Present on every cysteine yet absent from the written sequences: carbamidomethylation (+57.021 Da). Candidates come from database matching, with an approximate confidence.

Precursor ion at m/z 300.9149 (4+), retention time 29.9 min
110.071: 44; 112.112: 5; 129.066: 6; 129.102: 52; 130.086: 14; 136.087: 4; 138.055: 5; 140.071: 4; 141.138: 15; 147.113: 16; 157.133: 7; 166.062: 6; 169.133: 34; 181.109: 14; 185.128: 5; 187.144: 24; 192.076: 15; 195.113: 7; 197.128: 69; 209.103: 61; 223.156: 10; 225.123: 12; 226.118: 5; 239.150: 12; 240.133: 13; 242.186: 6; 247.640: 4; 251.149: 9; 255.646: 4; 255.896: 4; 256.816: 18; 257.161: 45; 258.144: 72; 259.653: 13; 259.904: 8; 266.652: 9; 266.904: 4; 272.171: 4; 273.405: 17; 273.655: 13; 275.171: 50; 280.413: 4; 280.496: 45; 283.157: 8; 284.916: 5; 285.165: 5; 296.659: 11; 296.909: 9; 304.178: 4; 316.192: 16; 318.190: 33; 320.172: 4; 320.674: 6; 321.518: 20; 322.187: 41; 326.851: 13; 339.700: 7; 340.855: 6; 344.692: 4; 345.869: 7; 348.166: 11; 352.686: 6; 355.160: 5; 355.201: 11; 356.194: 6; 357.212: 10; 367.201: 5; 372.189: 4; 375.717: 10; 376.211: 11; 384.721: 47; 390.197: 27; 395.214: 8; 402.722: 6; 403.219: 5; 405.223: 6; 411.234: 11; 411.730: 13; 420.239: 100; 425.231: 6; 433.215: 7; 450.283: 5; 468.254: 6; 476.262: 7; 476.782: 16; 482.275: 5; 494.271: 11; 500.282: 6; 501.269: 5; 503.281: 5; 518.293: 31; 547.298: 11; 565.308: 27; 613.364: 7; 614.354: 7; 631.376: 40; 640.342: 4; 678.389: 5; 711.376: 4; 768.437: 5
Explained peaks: 147.113: y1 +K | 275.171: y2 +Q | 390.197: y3 +D | 518.293: y4 +K | 259.653: y4++ | 631.376: y5 +I | 316.192: y5++ | 768.437: y6 +H | 384.721: y6++ | 256.816: y6+++ | 420.239: y7++ +A | 280.496: y7+++ | 476.782: y8++ +L | 318.190: y8+++ | 433.215: b4 | 129.102: y1-H2O | 130.086: y1-NH3 | 257.161: y2-H2O | 258.144: y2-NH3 | 372.189: y3-H2O | 500.282: y4-H2O | 501.269: y4-NH3 | 613.364: y5-H2O | 614.354: y5-NH3 | 375.717: y6-H2O++ | 376.211: y6-NH3++ | 411.234: y7-H2O++ | 411.730: y7-NH3++ | 284.916: prec-CH4SO++++ | 296.659: prec-NH3++++ | 157.133: int LA-CO | 181.109: int AH-CO | 185.128: int LA | 209.103: int AH | 223.156: int HI-CO | 242.186: int IK | 251.149: int HI | 322.187: int LAH | 357.212: int IKD | 450.283: int AHIK | 494.271: int HIKD | 110.071: immonium H | 285.165: prec-CH4SO++++ isotope | 296.909: prec-NH3++++ isotope
Plausible peptides: {"M[Oxidation]TLAHIKDQK": "99%"}
Precursor error: -2.3 ppm
Matched intensity: 65%
Order not fixed by the main ion series: M1-T2

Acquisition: Species sampled: Homo sapiens. The protease used was trypsin. Fragmented by HCD.